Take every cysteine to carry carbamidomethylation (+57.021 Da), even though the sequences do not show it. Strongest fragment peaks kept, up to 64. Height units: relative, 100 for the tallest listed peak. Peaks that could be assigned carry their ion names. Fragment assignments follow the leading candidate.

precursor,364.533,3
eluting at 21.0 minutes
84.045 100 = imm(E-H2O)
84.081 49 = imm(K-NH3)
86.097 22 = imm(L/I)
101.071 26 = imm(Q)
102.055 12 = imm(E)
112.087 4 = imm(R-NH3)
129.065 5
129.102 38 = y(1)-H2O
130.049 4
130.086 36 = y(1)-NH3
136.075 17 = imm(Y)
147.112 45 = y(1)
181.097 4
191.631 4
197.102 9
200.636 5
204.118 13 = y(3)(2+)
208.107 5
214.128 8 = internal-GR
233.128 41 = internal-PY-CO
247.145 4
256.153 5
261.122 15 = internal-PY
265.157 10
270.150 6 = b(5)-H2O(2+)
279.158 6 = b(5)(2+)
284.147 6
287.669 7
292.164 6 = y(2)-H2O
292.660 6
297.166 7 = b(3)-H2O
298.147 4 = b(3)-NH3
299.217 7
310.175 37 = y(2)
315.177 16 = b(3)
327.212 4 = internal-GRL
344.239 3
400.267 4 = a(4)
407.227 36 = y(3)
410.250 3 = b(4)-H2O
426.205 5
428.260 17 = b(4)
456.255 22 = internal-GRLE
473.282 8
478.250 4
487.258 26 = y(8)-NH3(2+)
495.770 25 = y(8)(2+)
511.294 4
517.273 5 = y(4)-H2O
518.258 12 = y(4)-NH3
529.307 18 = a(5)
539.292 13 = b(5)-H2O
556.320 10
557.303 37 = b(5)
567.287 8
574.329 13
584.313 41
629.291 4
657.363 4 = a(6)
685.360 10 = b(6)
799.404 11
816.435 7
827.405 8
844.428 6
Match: TGRLEQPYK
Certainty: 0.99
PTMs: none
Elemental formula: C48H78N14O15
Theoretical neutral mass: 1090.5771 Da
Intensity explained: 78%
Bonds covered: 7 of 8
Protein match: ADP/ATP translocase (MEDL_43957, A0A8S3TBB4)
Taxon: Mytilus edulis
Observed mass: 1090.577 Da

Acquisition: Species of origin: Mytilus edulis. Sample details: material: digestive gland mitochondria; extract: phosphoprotein enrichment; treatment: hypoxia-reoxygenation (10 min anoxia, 15 min reoxygenation). Proteolysis was carried out with trypsin. Measured on Q Exactive.